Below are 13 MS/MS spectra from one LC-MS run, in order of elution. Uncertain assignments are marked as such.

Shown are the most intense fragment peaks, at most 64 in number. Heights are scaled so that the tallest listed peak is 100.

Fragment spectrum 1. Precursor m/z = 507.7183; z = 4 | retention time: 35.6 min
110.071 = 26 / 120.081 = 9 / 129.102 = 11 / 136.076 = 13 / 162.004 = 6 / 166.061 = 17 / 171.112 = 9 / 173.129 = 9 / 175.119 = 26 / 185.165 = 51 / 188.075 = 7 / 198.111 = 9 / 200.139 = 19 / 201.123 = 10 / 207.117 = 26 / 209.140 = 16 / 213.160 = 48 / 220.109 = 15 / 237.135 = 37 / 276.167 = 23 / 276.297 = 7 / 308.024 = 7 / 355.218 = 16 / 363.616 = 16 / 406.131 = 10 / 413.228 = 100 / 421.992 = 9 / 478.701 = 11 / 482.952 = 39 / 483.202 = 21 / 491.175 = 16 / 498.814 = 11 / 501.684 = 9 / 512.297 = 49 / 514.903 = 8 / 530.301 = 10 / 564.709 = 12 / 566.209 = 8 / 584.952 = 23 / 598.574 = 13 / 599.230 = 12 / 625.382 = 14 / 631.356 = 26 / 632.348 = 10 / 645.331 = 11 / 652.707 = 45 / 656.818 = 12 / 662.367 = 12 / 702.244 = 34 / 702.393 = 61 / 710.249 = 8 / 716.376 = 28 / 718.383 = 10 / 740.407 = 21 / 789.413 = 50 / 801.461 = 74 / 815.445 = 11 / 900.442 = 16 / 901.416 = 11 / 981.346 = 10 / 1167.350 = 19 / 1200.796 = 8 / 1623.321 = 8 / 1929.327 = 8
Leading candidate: VHC[Cysteinyl]C[Carbamidomethyl]PHGAFC[Carbamidomethyl]DLVHTR
ID confidence: 85%
Share of listed intensity explained: 40%
What each peak is: 175.119 -> y(1) | 276.167 -> y(2) | 413.228 -> y(3) | 207.117 -> y(3)++ | 512.297 -> y(4) | 625.382 -> y(5) | 740.407 -> y(6) | 900.442 -> y(7) | 656.818 -> y(11)++ | 482.952 -> y(15)++++ | 237.135 -> b(2) | 981.346 -> b(8) | 491.175 -> b(8)++ | 564.709 -> b(9)++ | 702.244 -> b(11)++ | 198.111 -> y(3)-H2O++ | 209.140 -> a(2) | 110.071 -> imm. H | 120.081 -> imm. F | 483.202 -> y(15)++++ isotope

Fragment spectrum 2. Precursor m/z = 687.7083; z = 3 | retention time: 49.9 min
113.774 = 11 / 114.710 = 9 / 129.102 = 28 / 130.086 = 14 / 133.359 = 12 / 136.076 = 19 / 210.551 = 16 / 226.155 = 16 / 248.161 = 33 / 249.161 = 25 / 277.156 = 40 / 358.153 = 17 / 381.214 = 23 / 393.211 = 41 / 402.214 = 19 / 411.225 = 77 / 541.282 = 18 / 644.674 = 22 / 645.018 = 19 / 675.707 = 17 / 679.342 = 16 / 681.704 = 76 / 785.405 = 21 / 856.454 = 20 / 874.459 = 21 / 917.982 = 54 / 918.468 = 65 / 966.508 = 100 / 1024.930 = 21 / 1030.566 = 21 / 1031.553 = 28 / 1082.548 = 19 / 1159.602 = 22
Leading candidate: KPSASERLPDEKVELFSK picked at isotope +1
ID confidence: 90%
Share of listed intensity explained: 39%
What each peak is: 381.214 -> y(3) | 874.459 -> y(15)++ | 917.982 -> y(16)++ | 966.508 -> y(17)++ | 644.674 -> y(17)+++ | 226.155 -> b(2) | 541.282 -> b(10)++ | 129.102 -> y(1)-H2O | 130.086 -> y(1)-NH3 | 681.704 -> parent-NH3+++

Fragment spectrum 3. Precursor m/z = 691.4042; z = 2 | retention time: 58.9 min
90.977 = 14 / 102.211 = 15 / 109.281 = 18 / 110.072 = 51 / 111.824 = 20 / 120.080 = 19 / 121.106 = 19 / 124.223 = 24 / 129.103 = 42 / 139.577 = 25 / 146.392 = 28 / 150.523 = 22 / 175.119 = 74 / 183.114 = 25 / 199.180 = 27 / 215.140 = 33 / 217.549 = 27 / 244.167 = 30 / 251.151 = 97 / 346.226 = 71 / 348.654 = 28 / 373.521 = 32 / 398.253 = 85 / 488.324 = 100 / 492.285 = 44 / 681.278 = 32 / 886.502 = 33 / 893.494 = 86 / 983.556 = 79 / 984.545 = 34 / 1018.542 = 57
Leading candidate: LQRPPSVDSIIR picked at isotope +1
ID confidence: 80%
What each peak is: 175.119 -> y(1) | 488.324 -> y(4) | 886.502 -> y(8) | 983.556 -> y(9) | 492.285 -> y(9)++ | 398.253 -> b(3) | 893.494 -> b(8)

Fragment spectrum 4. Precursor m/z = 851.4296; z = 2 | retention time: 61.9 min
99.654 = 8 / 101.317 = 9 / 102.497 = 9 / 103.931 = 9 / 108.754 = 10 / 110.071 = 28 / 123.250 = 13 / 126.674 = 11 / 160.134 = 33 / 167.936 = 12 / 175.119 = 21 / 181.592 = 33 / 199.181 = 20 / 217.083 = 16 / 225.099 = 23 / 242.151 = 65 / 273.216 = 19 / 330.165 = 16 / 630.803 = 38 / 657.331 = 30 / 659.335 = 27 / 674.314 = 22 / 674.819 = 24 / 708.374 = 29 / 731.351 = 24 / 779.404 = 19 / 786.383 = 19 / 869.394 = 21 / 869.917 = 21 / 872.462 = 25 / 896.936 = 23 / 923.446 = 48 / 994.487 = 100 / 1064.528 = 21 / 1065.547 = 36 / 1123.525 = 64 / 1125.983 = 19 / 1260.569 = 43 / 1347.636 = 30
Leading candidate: LQISHEAAAC[Cysteinyl]ITGLR
ID confidence: 80%
What each peak is: 175.119 -> y(1) | 923.446 -> y(8) | 994.487 -> y(9) | 1123.525 -> y(10) | 1260.569 -> y(11) | 630.803 -> y(11)++ | 1347.636 -> y(12) | 674.314 -> y(12)++ | 242.151 -> b(2) | 708.374 -> b(6) | 779.404 -> b(7) | 786.383 -> y(14)-NH3++ | 225.099 -> int SH | 110.071 -> imm. H | 674.819 -> y(12)++ isotope

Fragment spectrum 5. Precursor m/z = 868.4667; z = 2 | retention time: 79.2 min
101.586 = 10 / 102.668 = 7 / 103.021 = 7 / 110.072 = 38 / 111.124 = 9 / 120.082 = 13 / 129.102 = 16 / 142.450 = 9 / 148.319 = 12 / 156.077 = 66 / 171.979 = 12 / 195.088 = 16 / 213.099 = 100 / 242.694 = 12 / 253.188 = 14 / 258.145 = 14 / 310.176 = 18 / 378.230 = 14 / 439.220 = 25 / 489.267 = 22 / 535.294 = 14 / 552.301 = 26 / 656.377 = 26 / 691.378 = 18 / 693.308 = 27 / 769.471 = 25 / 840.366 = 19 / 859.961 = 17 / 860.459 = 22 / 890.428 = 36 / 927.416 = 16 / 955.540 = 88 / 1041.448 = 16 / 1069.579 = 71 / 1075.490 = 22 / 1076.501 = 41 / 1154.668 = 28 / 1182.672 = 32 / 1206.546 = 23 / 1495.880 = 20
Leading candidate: RFGVPVIADGGIQNVGH
ID confidence: 90%
Share of listed intensity explained: 52%
What each peak is: 156.077 -> y(1) | 213.099 -> y(2) | 769.471 -> b(7) | 955.540 -> b(9) | 1069.579 -> b(11) | 535.294 -> b(11)++ | 1182.672 -> b(12) | 195.088 -> y(2)-H2O | 1154.668 -> a(12) | 859.961 -> parent-NH3++ | 110.072 -> imm. H | 120.082 -> imm. F | 860.459 -> parent-NH3++ isotope

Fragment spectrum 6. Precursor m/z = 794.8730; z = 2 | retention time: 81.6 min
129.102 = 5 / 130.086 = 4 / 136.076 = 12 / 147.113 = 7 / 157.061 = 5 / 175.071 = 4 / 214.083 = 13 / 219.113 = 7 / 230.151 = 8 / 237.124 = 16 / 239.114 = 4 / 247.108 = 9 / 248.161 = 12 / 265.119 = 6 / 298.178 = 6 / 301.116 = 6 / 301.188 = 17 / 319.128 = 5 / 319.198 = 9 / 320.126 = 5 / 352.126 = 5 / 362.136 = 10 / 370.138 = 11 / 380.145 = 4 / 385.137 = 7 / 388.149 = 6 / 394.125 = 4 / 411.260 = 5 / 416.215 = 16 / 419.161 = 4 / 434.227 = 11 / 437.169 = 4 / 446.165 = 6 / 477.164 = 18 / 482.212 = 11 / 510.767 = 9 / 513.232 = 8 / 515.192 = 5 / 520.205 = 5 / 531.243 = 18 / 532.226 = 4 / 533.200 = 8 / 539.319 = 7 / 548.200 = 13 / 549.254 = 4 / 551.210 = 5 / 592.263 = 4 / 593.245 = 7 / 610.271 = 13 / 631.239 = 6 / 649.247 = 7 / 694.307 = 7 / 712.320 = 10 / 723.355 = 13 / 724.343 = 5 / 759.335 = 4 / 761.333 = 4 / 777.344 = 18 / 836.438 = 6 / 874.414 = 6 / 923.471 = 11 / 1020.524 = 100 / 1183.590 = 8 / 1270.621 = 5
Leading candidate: SSGSSYPSLLQC[Cysteinyl]LK
ID confidence: 90%
Share of listed intensity explained: 47%
What each peak is: 147.113 -> y(1) | 482.212 -> y(3) | 610.271 -> y(4) | 723.355 -> y(5) | 836.438 -> y(6) | 923.471 -> y(7) | 1020.524 -> y(8) | 510.767 -> y(8)++ | 1183.590 -> y(9) | 1270.621 -> y(10) | 175.071 -> b(2) | 319.128 -> b(4) | 129.102 -> y(1)-H2O | 130.086 -> y(1)-NH3 | 592.263 -> y(4)-H2O | 593.245 -> y(4)-NH3 | 157.061 -> b(2)-H2O | 214.083 -> b(3)-H2O | 301.116 -> b(4)-H2O | 388.149 -> b(5)-H2O | 551.210 -> b(6)-H2O | 298.178 -> int PSL | 411.260 -> int PSLL | 539.319 -> int PSLLQ | 761.333 -> int PSLLQC[Cysteinyl] | 136.076 -> imm. Y

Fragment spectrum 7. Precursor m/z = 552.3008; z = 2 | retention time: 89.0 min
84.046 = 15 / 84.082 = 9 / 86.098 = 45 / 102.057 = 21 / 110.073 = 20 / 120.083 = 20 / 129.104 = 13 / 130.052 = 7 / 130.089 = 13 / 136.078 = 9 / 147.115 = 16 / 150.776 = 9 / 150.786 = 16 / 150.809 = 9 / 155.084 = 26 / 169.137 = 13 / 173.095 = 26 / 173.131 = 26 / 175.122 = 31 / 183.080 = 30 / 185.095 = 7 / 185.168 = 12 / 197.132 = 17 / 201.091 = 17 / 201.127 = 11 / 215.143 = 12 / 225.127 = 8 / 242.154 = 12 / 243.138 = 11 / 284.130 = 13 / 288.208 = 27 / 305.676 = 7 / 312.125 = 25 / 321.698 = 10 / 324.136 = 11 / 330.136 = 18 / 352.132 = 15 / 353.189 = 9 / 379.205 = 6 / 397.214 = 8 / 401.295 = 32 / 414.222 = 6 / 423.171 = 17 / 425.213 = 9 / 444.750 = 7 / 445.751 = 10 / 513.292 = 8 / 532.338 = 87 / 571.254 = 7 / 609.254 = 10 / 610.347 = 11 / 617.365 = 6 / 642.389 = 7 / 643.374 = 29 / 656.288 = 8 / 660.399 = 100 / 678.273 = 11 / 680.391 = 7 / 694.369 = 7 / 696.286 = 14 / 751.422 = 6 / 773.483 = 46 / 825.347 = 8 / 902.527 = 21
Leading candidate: EAELQMLLR picked at isotope +1
ID confidence: 99%
Share of listed intensity explained: 56%
What each peak is: 175.122 -> y(1) | 288.208 -> y(2) | 401.295 -> y(3) | 532.338 -> y(4) | 660.399 -> y(5) | 773.483 -> y(6) | 902.527 -> y(7) | 201.091 -> b(2) | 330.136 -> b(3) | 643.374 -> y(5)-NH3 | 183.080 -> b(2)-H2O | 312.125 -> b(3)-H2O | 425.213 -> b(4)-H2O | 102.057 -> a(1) | 173.095 -> a(2) | 215.143 -> int EL-CO | 225.127 -> int EL-H2O | 242.154 -> int LQ | 243.138 -> int EL | 84.046 -> imm. E-H2O | 86.098 -> imm. L/I

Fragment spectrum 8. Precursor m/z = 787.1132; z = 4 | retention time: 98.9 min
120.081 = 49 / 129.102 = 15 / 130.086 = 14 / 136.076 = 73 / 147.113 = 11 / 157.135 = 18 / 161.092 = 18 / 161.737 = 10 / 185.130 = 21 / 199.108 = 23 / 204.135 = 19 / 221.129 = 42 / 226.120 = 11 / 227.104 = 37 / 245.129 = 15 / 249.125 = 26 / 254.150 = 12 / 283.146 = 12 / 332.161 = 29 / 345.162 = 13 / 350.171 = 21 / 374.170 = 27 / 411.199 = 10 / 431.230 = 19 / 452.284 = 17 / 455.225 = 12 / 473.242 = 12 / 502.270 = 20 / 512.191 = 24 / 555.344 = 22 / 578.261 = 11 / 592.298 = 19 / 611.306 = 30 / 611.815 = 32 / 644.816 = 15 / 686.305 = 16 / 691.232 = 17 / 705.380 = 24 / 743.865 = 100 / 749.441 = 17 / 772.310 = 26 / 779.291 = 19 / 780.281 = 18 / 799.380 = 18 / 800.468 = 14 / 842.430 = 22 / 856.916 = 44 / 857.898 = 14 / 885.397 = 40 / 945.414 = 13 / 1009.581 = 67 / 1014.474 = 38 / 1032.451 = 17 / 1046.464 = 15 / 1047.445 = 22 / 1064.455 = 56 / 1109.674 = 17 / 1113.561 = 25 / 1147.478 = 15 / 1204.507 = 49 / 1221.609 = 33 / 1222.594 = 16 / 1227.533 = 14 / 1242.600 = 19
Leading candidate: C[Carbamidomethyl]VDHPYLFDGVEPEPFEVGDHLTEASGK picked at isotope +1
ID confidence: 99%
Share of listed intensity explained: 50%
What each peak is: 147.113 -> y(1) | 204.135 -> y(2) | 592.298 -> y(6) | 705.380 -> y(7) | 842.430 -> y(8) | 1014.474 -> y(10) | 1113.561 -> y(11) | 1242.600 -> y(12) | 743.865 -> y(14)++ | 856.916 -> y(16)++ | 512.191 -> b(4) | 772.310 -> b(6) | 885.397 -> b(7) | 1032.451 -> b(8) | 1147.478 -> b(9) | 1204.507 -> b(10) | 129.102 -> y(1)-H2O | 130.086 -> y(1)-NH3 | 473.242 -> y(5)-H2O | 799.380 -> y(15)-H2O++ | 199.108 -> int EP-CO | 227.104 -> int EP | 245.129 -> int PF | 374.170 -> int EPF | 120.081 -> imm. F | 136.076 -> imm. Y

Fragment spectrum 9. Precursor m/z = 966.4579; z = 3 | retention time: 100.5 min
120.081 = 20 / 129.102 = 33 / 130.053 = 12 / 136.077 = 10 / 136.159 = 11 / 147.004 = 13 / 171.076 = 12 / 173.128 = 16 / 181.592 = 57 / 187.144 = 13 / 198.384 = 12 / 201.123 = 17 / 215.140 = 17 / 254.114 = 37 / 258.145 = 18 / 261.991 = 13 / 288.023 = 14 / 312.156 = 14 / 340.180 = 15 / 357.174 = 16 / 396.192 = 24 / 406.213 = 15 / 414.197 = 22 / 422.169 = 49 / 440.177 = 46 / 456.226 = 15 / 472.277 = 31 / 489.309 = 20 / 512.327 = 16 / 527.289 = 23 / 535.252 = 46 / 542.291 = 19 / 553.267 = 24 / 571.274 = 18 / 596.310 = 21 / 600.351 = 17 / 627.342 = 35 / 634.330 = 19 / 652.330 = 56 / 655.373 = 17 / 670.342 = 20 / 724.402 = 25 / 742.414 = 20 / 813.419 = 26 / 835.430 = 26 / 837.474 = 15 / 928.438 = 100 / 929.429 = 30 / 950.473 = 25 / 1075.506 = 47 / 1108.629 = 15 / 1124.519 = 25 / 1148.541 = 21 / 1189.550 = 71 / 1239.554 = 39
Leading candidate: RLLEDGEDFNLGDALDSSN[Deamidated]SMQTIQK
ID confidence: 85%
Share of listed intensity explained: 39%
What each peak is: 489.309 -> y(4) | 835.430 -> y(7) | 950.473 -> y(8) | 1124.519 -> y(10) | 1239.554 -> y(11) | 512.327 -> b(4) | 627.342 -> b(5) | 813.419 -> b(7) | 928.438 -> b(8) | 1075.506 -> b(9) | 1189.550 -> b(10) | 129.102 -> y(1)-H2O | 258.145 -> y(2)-NH3 | 472.277 -> y(4)-NH3 | 357.174 -> int LGDA | 120.081 -> imm. F

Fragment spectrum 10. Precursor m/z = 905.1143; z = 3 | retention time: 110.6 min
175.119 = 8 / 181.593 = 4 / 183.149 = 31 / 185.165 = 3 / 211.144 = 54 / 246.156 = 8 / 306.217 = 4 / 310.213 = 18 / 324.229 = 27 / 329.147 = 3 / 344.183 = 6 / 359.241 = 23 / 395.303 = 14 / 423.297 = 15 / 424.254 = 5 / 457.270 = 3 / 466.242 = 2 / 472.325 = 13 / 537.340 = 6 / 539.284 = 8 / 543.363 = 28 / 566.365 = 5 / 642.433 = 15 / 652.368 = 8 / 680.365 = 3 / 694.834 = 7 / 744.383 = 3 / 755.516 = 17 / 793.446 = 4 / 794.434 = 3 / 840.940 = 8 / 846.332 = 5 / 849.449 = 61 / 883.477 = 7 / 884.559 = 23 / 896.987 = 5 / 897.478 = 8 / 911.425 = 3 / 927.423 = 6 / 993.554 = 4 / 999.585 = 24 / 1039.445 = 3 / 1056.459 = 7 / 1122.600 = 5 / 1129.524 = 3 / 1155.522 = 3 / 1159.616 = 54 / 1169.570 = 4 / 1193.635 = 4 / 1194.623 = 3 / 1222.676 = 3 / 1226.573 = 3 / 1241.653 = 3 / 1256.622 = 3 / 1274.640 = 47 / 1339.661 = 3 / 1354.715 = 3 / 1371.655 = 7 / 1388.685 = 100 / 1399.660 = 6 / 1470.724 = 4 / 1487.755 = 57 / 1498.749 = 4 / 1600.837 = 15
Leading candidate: VGATHIVTGHNADDMAETVLMNFLR picked at isotope +1
ID confidence: 80%
What each peak is: 175.119 -> y(1) | 680.365 -> y(5) | 793.446 -> y(6) | 993.554 -> y(8) | 1122.600 -> y(9) | 1193.635 -> y(10) | 466.242 -> b(5) | 694.834 -> b(14)++ | 1256.622 -> b(13)-NH3

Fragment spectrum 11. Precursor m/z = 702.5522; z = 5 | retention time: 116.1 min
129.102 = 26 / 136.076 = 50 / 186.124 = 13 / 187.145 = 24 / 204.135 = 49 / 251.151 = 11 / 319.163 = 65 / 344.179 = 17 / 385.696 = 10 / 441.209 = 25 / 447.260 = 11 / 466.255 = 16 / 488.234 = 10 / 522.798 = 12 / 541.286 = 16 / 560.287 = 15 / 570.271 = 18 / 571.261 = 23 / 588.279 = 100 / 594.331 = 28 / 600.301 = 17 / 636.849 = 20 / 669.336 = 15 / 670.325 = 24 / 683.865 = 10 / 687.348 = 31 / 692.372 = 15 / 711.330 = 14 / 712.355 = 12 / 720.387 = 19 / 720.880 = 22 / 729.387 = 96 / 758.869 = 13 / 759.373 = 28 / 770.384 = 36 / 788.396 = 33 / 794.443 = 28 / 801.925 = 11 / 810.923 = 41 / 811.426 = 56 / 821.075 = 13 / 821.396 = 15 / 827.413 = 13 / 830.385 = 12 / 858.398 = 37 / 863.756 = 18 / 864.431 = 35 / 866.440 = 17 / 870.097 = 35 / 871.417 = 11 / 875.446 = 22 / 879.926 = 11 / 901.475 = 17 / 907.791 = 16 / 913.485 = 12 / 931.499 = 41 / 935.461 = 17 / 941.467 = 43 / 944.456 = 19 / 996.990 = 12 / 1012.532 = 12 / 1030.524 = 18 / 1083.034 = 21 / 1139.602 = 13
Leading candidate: TPAGNFVTLEEGKGDLEEYGQDLLHTVFKN[Deamidated]GK picked at isotope +1
ID confidence: 90%
Share of listed intensity explained: 70%
What each peak is: 204.135 -> y(2) | 319.163 -> y(3) | 447.260 -> y(4) | 594.331 -> y(5) | 794.443 -> y(7) | 931.499 -> y(8) | 466.255 -> y(8)++ | 522.798 -> y(9)++ | 636.849 -> y(11)++ | 729.387 -> y(13)++ | 810.923 -> y(14)++ | 875.446 -> y(15)++ | 441.209 -> b(5) | 588.279 -> b(6) | 687.348 -> b(7) | 788.396 -> b(8) | 901.475 -> b(9) | 1030.524 -> b(10) | 758.869 -> b(15)++ | 879.926 -> b(17)++ | 944.456 -> b(18)++ | 129.102 -> y(1)-H2O | 186.124 -> y(2)-H2O | 913.485 -> y(8)-H2O | 692.372 -> y(12)-NH3++ | 720.387 -> y(13)-H2O++ | 720.880 -> y(13)-NH3++ | 801.925 -> y(14)-H2O++ | 866.440 -> y(15)-H2O++ | 570.271 -> b(6)-H2O | 669.336 -> b(7)-H2O | 670.325 -> b(7)-NH3 | 770.384 -> b(8)-H2O | 871.417 -> b(17)-NH3++ | 560.287 -> a(6) | 251.151 -> int LH | 136.076 -> imm. Y | 759.373 -> b(15)++ isotope | 811.426 -> y(14)++ isotope

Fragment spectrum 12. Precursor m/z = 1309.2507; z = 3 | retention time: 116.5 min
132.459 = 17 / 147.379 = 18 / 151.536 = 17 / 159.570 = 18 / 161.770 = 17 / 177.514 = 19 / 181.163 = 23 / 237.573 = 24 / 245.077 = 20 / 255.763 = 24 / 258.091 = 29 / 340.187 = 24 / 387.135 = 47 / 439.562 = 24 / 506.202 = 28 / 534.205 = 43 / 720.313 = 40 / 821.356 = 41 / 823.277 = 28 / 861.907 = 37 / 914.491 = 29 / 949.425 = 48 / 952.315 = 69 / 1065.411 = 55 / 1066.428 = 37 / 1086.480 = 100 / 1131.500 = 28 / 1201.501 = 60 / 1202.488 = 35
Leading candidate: GAADEIMLPC[Carbamidomethyl]EFC[Carbamidomethyl]EELYPEELLIDHQTSC[Carbamidomethyl]NPSR picked at isotope +2
ID confidence: 60%
What each peak is: 720.313 -> y(6) | 821.356 -> y(7) | 949.425 -> y(8) | 1086.480 -> y(9) | 1201.501 -> y(10) | 387.135 -> int PC[Carbamidomethyl]E | 534.205 -> int PC[Carbamidomethyl]EF | 823.277 -> int PC[Carbamidomethyl]EFC[Carbamidomethyl]E

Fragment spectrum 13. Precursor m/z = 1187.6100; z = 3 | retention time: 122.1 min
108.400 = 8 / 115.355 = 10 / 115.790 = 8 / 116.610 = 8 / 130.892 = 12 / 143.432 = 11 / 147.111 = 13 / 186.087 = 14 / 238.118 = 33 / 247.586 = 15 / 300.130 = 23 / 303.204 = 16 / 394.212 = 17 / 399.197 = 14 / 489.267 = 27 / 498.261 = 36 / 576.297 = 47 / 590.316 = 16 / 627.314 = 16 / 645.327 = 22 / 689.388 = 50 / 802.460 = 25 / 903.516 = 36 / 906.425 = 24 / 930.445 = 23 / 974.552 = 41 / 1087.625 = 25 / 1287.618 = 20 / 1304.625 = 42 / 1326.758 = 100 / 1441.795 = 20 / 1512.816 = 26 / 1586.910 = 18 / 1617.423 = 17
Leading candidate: GQNVGPGPPAQTEAPGTIEFVADPAALATILSGEGVK picked at isotope +1
ID confidence: 85%
Share of listed intensity explained: 67%
What each peak is: 147.111 -> y(1) | 303.204 -> y(3) | 489.267 -> y(5) | 576.297 -> y(6) | 689.388 -> y(7) | 802.460 -> y(8) | 903.516 -> y(9) | 974.552 -> y(10) | 1087.625 -> y(11) | 1326.758 -> y(14) | 1441.795 -> y(15) | 1512.816 -> y(16) | 186.087 -> b(2) | 300.130 -> b(3) | 399.197 -> b(4) | 1304.625 -> b(14) | 1287.618 -> b(14)-NH3 | 645.327 -> int PGTIEF

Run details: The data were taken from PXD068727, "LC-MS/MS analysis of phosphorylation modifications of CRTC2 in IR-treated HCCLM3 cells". This sample is of Homo sapiens origin. Sample conditions: strain: HCCLM3; material: cells; treatment: ionizing irradiation; extract: CRTC2 pull-down, tryptic digest. Digestion protease: trypsin. The fragmentation method was HCD, and the measurements were made on Orbitrap Eclipse.